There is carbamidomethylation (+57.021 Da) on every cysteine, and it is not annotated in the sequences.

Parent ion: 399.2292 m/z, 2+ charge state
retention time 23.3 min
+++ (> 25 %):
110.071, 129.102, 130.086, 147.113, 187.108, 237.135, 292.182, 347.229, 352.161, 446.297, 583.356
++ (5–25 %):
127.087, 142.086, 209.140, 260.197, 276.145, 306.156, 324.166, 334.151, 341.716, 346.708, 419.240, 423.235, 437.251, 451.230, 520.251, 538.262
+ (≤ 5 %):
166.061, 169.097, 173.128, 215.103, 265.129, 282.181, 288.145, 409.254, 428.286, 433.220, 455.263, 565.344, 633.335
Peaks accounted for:
110.071: Imm-H
129.102: y1-H2O
130.086: y1-NH3
147.113: y1
187.108: a2
209.140: internal VH-CO
215.103: b2
237.135: internal VH
260.197: y2
292.182: y5++
324.166: a3
334.151: b3-H2O
341.716: y6++
347.229: y3
352.161: b3
423.235: a4
428.286: y4-H2O
433.220: b4-H2O
437.251: internal HVSL
446.297: y4
451.230: b4
520.251: b5-H2O
538.262: b5
565.344: y5-H2O
583.356: y5
633.335: b6-H2O
Peptide: DVHVSLK
Est. probability: 0.99
Formula: C35H60N10O11
Theoretical neutral mass: 796.4443 Da
Intensity explained: 91%
Bond coverage: 6 of 6
Order not fixed by the main ion series: none

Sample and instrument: Sample details: run type: standard. MS/MS fragmentation: HCD. The peptides are synthetic standards.